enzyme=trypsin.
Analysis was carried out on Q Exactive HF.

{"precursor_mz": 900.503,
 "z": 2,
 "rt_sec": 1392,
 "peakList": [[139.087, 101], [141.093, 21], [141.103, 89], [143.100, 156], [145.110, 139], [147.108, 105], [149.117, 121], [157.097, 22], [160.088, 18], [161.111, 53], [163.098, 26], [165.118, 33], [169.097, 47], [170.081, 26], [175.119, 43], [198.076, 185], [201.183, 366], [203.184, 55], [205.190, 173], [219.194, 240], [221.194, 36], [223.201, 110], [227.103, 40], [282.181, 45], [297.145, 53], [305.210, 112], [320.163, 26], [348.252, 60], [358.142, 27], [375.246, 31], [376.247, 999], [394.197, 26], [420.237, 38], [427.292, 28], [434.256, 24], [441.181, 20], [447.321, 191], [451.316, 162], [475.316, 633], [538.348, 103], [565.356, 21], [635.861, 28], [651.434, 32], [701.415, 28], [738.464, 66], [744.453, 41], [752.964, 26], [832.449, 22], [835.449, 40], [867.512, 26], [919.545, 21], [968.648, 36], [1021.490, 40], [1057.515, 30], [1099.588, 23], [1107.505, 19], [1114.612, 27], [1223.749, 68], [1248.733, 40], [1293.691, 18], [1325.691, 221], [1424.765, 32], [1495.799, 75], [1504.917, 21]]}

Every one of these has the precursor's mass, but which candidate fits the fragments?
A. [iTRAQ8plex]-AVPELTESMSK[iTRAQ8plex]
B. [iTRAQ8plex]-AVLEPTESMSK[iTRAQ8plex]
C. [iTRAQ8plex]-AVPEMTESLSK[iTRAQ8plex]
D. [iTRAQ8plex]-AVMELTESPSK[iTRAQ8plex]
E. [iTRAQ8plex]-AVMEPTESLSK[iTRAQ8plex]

C, that is, [iTRAQ8plex]-AVPEMTESLSK[iTRAQ8plex].

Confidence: 99%
Marked peaks:
m/z 227.103: internal-PE
m/z 305.210: intact tag
m/z 348.252: a1
m/z 358.142: internal-PEM
m/z 376.247: b1
m/z 434.256: y5²⁺
m/z 447.321: a2
m/z 451.316: y1
m/z 475.316: b2
m/z 538.348: y2
m/z 651.434: y3
m/z 701.415: b4
m/z 738.464: y4
m/z 832.449: b5
m/z 867.512: y5
m/z 1099.588: y7
m/z 1325.691: y9
m/z 1424.765: y10